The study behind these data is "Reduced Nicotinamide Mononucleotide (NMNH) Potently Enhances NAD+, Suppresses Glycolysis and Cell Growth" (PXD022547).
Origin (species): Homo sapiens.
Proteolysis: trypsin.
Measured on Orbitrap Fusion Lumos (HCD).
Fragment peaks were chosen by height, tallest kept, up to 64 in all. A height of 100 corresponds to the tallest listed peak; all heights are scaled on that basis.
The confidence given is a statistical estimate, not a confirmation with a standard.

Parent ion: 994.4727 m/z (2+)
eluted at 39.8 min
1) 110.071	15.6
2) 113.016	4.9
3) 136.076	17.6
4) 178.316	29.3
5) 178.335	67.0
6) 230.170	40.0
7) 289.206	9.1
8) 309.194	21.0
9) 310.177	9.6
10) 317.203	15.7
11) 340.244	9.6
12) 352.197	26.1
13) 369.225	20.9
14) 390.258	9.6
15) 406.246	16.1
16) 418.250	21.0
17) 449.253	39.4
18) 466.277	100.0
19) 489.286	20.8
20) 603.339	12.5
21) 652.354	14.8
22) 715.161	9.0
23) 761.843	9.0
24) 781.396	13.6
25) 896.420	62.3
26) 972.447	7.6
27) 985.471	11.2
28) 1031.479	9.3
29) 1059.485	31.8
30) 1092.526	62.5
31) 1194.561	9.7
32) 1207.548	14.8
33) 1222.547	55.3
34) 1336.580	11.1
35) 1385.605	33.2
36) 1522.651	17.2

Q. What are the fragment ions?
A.
| m/z | ion |
|---|---|
| 369.225 | y3 |
| 466.277 | y4 |
| 603.339 | y5 |
| 1092.526 | y8 |
| 1207.548 | y9 |
| 1336.580 | y10 |
| 317.203 | b1 |
| 418.250 | b2 |
| 489.286 | b3 |
| 652.354 | b4 |
| 781.396 | b5 |
| 896.420 | b6 |
| 1059.485 | b7 |
| 1222.547 | b8 |
| 1385.605 | b9 |
| 1522.651 | b10 |
| 761.843 | b10++ |
| 352.197 | y3-NH3 |
| 449.253 | y4-NH3 |
| 289.206 | a1 |
| 390.258 | a2 |
| 985.471 | prec-H2O++ |
| 110.071 | immonium H |
| 136.076 | immonium Y |
| 230.170 | cleaved tag |

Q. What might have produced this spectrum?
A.
1. [TMT6plex]-STAYEDYYYHPPPR (confident, 99%)

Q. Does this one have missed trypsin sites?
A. No site was missed.